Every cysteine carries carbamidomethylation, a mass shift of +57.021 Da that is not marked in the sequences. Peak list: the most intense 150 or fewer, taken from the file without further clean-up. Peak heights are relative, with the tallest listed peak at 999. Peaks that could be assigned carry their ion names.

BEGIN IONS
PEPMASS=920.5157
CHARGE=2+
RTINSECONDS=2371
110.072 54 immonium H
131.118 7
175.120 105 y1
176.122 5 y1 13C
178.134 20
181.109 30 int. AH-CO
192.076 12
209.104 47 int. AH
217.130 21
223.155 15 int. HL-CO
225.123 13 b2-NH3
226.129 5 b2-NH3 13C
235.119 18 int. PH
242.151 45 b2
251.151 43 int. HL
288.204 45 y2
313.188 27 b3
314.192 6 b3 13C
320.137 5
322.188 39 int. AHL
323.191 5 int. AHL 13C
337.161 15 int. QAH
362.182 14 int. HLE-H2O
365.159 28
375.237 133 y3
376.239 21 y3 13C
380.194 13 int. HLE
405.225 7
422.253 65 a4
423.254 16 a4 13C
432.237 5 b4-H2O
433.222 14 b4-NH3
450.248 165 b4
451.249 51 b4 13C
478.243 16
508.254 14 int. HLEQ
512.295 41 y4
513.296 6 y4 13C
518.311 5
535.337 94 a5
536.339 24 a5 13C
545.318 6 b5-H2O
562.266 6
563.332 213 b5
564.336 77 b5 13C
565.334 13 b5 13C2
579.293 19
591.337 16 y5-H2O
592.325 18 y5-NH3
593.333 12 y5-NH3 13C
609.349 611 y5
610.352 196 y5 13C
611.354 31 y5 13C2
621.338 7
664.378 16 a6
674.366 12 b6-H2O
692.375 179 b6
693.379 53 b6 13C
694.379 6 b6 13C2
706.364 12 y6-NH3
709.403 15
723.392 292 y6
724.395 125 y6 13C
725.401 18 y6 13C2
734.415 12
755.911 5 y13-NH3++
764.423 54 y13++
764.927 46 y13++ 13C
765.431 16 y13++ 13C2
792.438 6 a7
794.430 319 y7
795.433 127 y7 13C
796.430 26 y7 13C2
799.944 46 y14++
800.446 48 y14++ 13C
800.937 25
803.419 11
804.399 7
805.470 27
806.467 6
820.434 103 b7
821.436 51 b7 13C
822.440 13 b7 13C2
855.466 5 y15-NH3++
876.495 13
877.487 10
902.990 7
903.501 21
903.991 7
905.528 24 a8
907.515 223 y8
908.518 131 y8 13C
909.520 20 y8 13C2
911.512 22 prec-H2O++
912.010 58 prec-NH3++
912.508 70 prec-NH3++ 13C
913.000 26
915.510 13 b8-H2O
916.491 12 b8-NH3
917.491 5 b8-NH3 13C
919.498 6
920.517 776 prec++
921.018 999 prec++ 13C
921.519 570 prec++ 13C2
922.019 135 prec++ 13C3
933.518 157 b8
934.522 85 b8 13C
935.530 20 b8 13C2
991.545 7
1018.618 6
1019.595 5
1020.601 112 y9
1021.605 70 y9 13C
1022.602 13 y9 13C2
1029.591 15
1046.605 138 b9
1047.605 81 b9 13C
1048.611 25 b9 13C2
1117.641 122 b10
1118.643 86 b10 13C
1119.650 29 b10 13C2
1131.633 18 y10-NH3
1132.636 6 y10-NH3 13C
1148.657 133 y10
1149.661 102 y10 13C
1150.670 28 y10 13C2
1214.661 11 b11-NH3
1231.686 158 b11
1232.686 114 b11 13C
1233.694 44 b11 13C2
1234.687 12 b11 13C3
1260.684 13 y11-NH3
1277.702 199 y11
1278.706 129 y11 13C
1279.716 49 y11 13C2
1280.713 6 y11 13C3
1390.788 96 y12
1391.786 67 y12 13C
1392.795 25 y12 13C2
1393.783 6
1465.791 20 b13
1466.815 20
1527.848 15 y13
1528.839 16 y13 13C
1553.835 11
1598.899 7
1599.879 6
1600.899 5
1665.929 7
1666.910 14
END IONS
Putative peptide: LQAHLEQLLANPHSLR (prob. 99%)
PTMs: none | Formula: C81H134N26O23 | Theoretical neutral mass: 1839.0115 Da | Matched intensity: 95% | Backbone bonds with an ion: 14 of 15 | Protein match: Ephrin type-A receptor 1 (EPHA1, P21709) | Location: 876-891 | Organism: Homo sapiens | Observed mass: 1839.017 Da | Stretches of unproven order: L1-Q2

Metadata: The sample is from Homo sapiens. The enzyme used for digestion was trypsin. For these spectra the fragmentation method was HCD.